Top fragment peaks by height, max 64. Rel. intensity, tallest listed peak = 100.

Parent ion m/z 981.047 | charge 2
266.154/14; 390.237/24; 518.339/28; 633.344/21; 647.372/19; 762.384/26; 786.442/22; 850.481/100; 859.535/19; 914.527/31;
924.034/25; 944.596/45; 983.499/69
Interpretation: PPAPAAQEPKDVLEKKKD
Match confidence: firm, 99%
PTMs: none; Elemental formula: C87H145N23O28; Calculated mass: 1960.0629 Da; Intensity explained: 69%; Bond coverage: 9 of 17; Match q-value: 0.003; Protein match: protein disulfide-isomerase (Cadr_000027570, A0A5N4CD92); Protein positions: 359-376; Organism: Camelus dromedarius; Stretches of unproven order: P1-A3, P4-Q7, P9-D11, V12-L13
Labelled peaks:
266.154	b3+
390.237	y3+
518.339	y4+
633.344	b7+
647.372	y5+
762.384	b8+
786.442	b15++
850.481	b16++
859.535	y7+
914.527	b17++

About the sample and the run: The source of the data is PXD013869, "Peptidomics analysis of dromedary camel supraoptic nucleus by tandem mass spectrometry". Derived from Camelus dromedarius. Conditions of this sample: run type: fraction series; material: supraoptic nucleus; setting: summer; extract: aqueous 2,5-dihydroxybenzoic acid extract, C18 HPLC fraction. Protease: none. The instrument was impact HD.